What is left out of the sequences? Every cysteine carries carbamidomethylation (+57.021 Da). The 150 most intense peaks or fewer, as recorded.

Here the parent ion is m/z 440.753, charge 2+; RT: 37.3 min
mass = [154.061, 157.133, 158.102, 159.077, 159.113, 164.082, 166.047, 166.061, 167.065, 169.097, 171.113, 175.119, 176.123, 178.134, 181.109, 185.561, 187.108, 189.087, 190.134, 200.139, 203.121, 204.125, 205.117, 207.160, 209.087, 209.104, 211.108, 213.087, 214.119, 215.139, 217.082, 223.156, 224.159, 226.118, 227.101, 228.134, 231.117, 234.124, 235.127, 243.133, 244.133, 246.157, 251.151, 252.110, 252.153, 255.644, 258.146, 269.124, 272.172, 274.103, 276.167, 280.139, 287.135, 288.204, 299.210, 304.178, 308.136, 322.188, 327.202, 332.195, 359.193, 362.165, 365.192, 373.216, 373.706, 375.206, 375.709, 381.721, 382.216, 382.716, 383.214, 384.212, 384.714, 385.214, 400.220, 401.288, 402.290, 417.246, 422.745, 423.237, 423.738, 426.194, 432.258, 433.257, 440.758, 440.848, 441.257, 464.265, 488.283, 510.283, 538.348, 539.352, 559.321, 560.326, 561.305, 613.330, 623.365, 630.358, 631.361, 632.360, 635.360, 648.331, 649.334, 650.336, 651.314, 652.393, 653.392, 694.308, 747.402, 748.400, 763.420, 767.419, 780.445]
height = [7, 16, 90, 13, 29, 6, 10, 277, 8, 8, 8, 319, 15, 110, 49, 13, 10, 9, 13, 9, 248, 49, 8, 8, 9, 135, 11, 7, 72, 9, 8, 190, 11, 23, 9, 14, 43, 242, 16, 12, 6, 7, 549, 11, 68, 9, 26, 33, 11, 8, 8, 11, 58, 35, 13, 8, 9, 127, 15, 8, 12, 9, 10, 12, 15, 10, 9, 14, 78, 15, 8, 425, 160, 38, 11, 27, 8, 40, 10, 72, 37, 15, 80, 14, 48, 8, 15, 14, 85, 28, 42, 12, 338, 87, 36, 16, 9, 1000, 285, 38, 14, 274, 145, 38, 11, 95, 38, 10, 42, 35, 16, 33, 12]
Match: LHAAAIER
Certainty: 0.99
Mods: none; Calculated mass: 879.4926 Da; Share of listed intensity explained: 60%; Bonds covered: 6 of 7
Interpreted peaks:
175.119  y1
176.123  y1 M+1
181.109  int. HA-CO
209.104  int. HA
214.119  int. AAA
215.139  int. IE-CO
223.156  a2
224.159  a2 M+1
243.133  int. IE
251.151  b2
252.153  b2 M+1
280.139  int. HAA
287.135  y2-NH3
304.178  b3-H2O
322.188  b3
327.202  int. AAAI
375.206  y7-H2O++
375.709  y7-H2O++ M+1
384.212  y7++
384.714  y7++ M+1
385.214  y7++ M+2
400.220  y3-NH3
417.246  y3
464.265  b5
488.283  y4
559.321  y5
560.326  y5 M+1
613.330  y6-NH3
630.358  y6
631.361  y6 M+1
632.360  y6 M+2
767.419  y7

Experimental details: The study covers Alteromonas macleodii and Ruegeria pomeroyi DSS-3. Sample details: strain: DSS-3; material: cells; medium: acetate. Enzymatic digestion was performed using trypsin. The instrument was Orbitrap Fusion.